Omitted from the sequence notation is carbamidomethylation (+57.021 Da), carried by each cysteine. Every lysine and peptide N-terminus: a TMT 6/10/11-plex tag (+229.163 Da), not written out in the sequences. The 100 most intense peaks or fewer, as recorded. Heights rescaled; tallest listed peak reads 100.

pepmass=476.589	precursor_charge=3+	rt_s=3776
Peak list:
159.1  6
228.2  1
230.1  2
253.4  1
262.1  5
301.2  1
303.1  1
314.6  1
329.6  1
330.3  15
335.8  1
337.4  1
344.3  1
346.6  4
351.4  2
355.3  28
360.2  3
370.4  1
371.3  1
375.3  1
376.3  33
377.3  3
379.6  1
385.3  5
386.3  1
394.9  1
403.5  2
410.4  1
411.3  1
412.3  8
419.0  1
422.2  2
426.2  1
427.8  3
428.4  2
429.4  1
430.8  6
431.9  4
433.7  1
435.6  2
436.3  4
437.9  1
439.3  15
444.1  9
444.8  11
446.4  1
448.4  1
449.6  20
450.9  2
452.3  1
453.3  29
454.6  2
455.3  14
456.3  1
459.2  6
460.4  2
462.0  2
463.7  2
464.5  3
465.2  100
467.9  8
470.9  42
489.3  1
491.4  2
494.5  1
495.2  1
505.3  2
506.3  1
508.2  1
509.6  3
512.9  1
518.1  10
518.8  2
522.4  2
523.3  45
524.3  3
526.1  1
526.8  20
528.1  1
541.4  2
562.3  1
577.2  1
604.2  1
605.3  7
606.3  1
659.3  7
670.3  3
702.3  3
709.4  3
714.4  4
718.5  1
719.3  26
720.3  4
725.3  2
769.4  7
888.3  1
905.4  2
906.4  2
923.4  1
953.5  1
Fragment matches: 523.3 y2; 470.9 p-H2O^3+; 376.3 y1; 453.3 b5^2+; 355.3 y3^2+; 719.3 b4; 526.8 b6^2+; 444.1 b5-H2O^2+; 412.3 y4^2+; 605.3 b3; 159.1 imm. W; 262.1 y2^2+; 720.3 b4 13C; 524.3 y2 13C; 377.3 y1 13C; 360.2 b4^2+; 709.4 y3; 905.4 b5; 505.3 y2-H2O; 906.4 b5 13C; 606.3 b3 13C; 506.3 y2-H2O 13C
Ranking:
- NFNNWM[Oxidation]K - 99%
Mods: oxidation on M6
Calculated monoisotopic mass: 1426.7433 Da
Explained intensity: 47%
Cleavages seen: 4 of 6
Protein's organism: Homo sapiens
Neutral mass: 1426.745 Da
Order not fixed by the main ion series: N1-N3

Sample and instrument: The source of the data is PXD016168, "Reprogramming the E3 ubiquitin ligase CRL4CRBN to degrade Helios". This sample is of Homo sapiens origin. Experimental condition: run type: fraction series; strain: Jurkat; material: cells; health: T-cell acute lymphoblastic leukemia cell line; time: 4 hours; tmt channels: vehicle (DMSO) x3, ALV1 1 µM, ALV2 1 µM; fraction: 5. The digest was prepared with trypsin. Instrument: Orbitrap Fusion Lumos, CID. MS2 resolution: low (0.5 m/z tolerance).